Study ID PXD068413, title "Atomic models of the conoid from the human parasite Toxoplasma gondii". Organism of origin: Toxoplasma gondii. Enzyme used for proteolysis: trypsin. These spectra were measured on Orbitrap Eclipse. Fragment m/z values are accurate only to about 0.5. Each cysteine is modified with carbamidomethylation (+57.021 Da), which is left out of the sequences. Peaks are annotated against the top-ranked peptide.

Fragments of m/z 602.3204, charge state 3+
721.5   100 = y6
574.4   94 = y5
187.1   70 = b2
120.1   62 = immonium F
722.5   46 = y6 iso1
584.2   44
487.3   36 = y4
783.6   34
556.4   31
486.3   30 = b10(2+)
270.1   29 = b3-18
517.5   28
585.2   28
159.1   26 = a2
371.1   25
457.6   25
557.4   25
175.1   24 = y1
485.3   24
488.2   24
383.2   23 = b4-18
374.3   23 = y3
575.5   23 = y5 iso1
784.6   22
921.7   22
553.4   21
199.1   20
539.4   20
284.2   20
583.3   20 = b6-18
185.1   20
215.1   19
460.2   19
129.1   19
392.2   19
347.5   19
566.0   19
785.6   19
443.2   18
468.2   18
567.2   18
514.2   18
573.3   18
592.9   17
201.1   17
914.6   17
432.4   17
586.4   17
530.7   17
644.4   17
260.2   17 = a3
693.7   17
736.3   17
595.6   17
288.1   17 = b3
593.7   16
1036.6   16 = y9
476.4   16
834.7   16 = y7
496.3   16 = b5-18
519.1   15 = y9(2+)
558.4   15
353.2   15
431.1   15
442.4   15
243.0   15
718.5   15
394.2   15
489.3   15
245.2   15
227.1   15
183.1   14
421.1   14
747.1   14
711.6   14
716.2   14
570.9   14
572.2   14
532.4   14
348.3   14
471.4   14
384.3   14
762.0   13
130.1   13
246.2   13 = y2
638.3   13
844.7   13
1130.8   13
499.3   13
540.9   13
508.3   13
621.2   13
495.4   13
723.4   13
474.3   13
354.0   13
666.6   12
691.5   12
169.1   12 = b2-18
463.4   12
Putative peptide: DATLLSPADSLFSLQAR
Confidence in the match: confident, 99%
Cleavages seen: 10 of 16 | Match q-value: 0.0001